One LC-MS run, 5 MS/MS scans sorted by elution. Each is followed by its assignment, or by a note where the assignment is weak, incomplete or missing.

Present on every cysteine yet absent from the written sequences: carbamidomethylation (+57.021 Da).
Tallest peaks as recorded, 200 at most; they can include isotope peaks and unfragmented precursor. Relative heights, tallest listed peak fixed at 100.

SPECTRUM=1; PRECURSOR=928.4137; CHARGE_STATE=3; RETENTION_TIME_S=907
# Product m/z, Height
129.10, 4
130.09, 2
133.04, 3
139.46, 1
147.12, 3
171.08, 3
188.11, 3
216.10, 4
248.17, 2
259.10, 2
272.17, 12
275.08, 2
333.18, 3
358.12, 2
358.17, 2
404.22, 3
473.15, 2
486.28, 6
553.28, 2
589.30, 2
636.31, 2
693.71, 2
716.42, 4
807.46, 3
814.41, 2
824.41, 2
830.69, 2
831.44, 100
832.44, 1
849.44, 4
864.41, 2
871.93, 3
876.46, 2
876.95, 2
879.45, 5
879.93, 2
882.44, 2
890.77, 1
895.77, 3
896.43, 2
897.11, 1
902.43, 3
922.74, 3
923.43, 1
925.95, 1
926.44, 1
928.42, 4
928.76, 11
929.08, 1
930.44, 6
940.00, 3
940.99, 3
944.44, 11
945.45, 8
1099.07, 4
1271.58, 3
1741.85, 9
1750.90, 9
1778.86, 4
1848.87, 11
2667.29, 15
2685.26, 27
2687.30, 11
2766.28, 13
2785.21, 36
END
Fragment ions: y1 at 147.12 | y3 at 333.18 | y4 at 404.22 | y6 at 589.30 | y16 at 1848.87 | b2 at 216.10 | y1-18 at 129.10 | y1-17 at 130.09 | y9-18 at 926.44 | y16-98 at 1750.90 | y17-98^2+ at 940.00 | b3-18 at 358.12 | b4-17 at 473.15 | b15-98 at 1741.85 | a2 at 188.11 | precursor-98^3+ at 895.77 | C(cam) immonium at 133.04
Candidates:
  NTCNSTEKPEELVRT[Phospho]PEEANAGEK: 0.90
Share of listed intensity explained: 16% | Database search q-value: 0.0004

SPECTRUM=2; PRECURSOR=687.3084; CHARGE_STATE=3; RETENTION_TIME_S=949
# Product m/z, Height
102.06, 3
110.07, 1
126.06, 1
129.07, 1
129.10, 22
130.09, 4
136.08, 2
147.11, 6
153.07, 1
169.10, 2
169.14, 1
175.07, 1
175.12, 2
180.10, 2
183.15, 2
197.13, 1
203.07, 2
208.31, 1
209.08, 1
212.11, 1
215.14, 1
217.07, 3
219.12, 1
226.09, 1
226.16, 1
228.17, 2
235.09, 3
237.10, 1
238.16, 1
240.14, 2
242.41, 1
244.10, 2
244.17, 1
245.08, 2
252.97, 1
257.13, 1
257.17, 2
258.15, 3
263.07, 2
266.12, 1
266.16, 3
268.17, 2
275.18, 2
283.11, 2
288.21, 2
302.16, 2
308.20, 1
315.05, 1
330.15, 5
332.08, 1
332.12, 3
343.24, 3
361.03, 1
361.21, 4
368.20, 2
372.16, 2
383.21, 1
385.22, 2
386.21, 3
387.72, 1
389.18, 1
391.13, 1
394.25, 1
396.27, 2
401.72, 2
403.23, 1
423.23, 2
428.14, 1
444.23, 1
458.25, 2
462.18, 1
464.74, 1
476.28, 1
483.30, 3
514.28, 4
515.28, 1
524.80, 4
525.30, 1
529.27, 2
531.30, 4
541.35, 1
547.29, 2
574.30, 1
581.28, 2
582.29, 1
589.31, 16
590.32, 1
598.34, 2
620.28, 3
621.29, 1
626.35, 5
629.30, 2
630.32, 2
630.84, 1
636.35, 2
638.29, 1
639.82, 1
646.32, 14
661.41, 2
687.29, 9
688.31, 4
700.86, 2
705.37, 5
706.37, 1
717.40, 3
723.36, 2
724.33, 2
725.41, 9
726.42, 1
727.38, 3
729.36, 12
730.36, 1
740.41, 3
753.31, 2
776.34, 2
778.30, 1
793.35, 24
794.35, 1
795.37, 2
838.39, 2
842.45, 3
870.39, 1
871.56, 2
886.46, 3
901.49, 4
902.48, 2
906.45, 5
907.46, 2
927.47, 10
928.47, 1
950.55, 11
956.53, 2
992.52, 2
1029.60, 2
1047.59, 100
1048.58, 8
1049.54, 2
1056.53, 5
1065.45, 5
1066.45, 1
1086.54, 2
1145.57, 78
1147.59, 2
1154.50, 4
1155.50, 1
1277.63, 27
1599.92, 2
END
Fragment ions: y1 at 147.11 | y2 at 275.18 | y3 at 403.23 | y4 at 531.30 | y4^2+ at 266.16 | y5 at 646.32 | y6 at 793.35 | y7 at 906.45 | b2 at 315.05 | b3 at 428.14 | b6 at 724.33 | b10 at 1154.50 | y1-18 at 129.10 | y1-17 at 130.09 | y2-18 at 257.17 | y2-17 at 258.15 | y3-18 at 385.22 | y3-17 at 386.21 | y4-17 at 514.28 | y5-17 at 629.30 | y6-64 at 729.36 | y6-17 at 776.34 | b2-98 at 217.07 | b3-98 at 330.15 | b4-98 at 458.25 | b7-98 at 725.41 | b9-98 at 927.47 | b10-98 at 1056.53 | E immonium at 102.06 | y4-17 isotope at 515.28 | b7-98 isotope at 726.42 | y6-64 isotope at 730.36 | y6 isotope at 794.35 | b9-98 isotope at 928.47 | b10 isotope at 1155.50
Candidates:
  S[Phospho]M[Oxidation]IKPAVSDEIM[Oxidation]DQQQK: 0.98
Share of listed intensity explained: 27% | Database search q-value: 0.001

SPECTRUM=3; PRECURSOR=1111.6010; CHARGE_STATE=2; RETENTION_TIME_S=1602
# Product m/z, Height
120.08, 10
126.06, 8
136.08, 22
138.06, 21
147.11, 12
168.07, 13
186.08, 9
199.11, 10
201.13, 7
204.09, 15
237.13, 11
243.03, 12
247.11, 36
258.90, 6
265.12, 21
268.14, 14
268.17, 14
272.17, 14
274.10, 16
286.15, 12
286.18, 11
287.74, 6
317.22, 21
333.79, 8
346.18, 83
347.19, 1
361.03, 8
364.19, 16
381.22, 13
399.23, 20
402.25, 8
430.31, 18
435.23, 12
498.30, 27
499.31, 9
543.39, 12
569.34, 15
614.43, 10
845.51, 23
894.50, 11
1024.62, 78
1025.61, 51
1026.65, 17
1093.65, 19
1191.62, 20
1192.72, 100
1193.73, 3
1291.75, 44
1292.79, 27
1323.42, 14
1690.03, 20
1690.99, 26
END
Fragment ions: y1 at 147.11 | y3 at 317.22 | y4 at 430.31 | y5 at 543.39 | y6 at 614.43 | y10 at 1024.62 | y11 at 1191.62 | y17^2+ at 894.50 | b2 at 265.12 | b3 at 364.19 | b4 at 435.23 | y11-98 at 1093.65 | y12-98 at 1192.72 | y17-98 at 1690.03 | y17-98^2+ at 845.51 | b2-18 at 247.11 | b3-18 at 346.18 | a2 at 237.13 | int. PT at 199.11 | int. TV at 201.13 | int. VAP at 268.17 | int. TVA at 272.17 | int. PTSL at 399.23 | int. PTSLV at 498.30 | Y immonium at 136.08 | b3-18 isotope at 347.19 | int. PTSLV isotope at 499.31 | y12-98 isotope at 1193.73
Candidates:
  YTVAPTSLVVS[Phospho]PGQQALLGLK: 0.90
Share of listed intensity explained: 63% | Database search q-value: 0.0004

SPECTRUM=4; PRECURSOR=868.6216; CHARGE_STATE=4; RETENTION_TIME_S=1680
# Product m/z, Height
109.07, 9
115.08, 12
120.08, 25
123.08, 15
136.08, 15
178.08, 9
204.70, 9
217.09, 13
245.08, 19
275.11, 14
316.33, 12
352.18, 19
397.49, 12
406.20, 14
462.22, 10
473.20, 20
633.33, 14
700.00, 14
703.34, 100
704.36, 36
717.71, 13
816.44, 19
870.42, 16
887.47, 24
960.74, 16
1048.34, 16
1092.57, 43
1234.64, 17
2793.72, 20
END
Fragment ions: y6 at 703.34 | y6^2+ at 352.18 | y8 at 887.47 | b2 at 245.08 | y8-17 at 870.42 | a2 at 217.09 | F immonium at 120.08 | Y immonium at 136.08
Candidates:
  DELDVSNFAEEFTEM[Oxidation]DPTY[Phospho]SPAALPQSSER: 0.25
  DELDVSNFAEEFTEM[Oxidation]DPTYS[Phospho]PAALPQSSER: 0.25
  DELDVS[Phospho]NFAEEFTEM[Oxidation]DPTYSPAALPQSSER: 0.05

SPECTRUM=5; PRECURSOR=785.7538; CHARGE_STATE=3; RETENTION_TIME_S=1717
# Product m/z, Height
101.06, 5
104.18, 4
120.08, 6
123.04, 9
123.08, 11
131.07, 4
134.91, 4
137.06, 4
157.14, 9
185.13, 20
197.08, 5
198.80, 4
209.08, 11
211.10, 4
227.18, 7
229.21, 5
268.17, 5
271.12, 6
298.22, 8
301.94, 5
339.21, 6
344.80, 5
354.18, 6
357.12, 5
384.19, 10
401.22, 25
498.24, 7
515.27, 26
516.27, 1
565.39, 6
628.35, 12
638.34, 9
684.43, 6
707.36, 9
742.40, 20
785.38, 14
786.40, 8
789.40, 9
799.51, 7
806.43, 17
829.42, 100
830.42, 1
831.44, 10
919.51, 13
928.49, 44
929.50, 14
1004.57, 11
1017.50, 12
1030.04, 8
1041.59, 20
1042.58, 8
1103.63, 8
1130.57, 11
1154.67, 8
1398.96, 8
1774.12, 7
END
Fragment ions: y3 at 401.22 | y4 at 515.27 | y5 at 628.35 | y7 at 829.42 | y8 at 928.49 | y9 at 1041.59 | y10 at 1154.67 | b2 at 185.13 | b3 at 298.22 | y3-17 at 384.19 | y4-17 at 498.24 | b12-98 at 1004.57 | b13-98 at 1103.63 | a2 at 157.14 | int. IPG at 268.17 | y4 isotope at 516.27 | y7 isotope at 830.42
Candidates:
  IAIPGLAGAGNS[Phospho]VLLVSNLNPER: 0.90
Share of listed intensity explained: 50% | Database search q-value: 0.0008

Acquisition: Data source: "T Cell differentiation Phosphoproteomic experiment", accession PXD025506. The sample under study is from Mus musculus. Cells lysed in SDS, S-trap digestion with trypsin, C18 desalting, Fe-NTA phosphopeptide enrichment on AssayMAP Bravo; nanoACQUITY C18 100-min gradient, Q Exactive positive mode DDA, PEAKS label-free quantitation. The sample: strain: D10.G4.1 T cell line; material: CD4+ T cells; time: 10 min; medium: RPMI 1640 with 10% fetal bovine serum and IL-2; extract: Fe-NTA phosphopeptide enrichment of tryptic digest. Digestion: trypsin. Spectra were acquired on Q Exactive HF.